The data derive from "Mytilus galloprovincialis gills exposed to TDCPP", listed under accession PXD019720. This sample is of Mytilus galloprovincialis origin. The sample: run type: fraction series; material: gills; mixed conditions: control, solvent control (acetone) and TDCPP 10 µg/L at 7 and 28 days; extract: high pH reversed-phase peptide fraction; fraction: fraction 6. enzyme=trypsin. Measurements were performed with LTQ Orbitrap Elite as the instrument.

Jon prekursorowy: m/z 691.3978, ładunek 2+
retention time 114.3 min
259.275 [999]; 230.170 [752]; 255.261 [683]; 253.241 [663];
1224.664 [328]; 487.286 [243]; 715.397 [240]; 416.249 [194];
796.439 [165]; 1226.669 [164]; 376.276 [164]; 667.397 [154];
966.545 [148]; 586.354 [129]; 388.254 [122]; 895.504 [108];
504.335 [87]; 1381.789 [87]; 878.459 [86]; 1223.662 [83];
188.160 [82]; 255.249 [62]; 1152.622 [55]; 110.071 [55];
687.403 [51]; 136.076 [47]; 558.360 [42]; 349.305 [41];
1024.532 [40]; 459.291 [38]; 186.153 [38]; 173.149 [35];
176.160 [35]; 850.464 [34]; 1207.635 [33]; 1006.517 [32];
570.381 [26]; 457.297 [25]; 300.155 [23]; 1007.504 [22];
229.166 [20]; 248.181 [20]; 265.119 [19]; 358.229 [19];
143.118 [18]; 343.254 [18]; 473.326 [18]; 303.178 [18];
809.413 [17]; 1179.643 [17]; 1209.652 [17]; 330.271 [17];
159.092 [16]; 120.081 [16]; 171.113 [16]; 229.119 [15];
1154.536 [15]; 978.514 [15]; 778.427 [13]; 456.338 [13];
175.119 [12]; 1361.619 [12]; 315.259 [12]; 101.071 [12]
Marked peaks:
230.170,whole tag
487.286,b2
715.397,b4
416.249,b1
796.439,y4
376.276,y1
667.397,y3
966.545,y6
586.354,b3
388.254,a1
895.504,y5
504.335,y2
1381.789,precursor
878.459,b5
687.403,a4
136.076,Y immonium
558.360,a3
459.291,a2
850.464,a5
1006.517,b6
300.155,AVE internal
159.092,W immonium
778.427,y4-H2O
101.071,Q immonium
Interpretation: [TMT6plex]-WAVEYQK[TMT6plex] [99%]
Modified residues: a TMT 6/10/11-plex tag on the N-terminus and a TMT 6/10/11-plex tag on K7 | Formula: C60[13C]8H102N12[15N]2O16 | Calculated mass: 1380.7807 Da | Precursor mass error: +0.2 ppm | Share of listed intensity explained: 44% | Bond coverage: 6 of 6 | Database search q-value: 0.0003 | Residues whose order the peaks leave open: none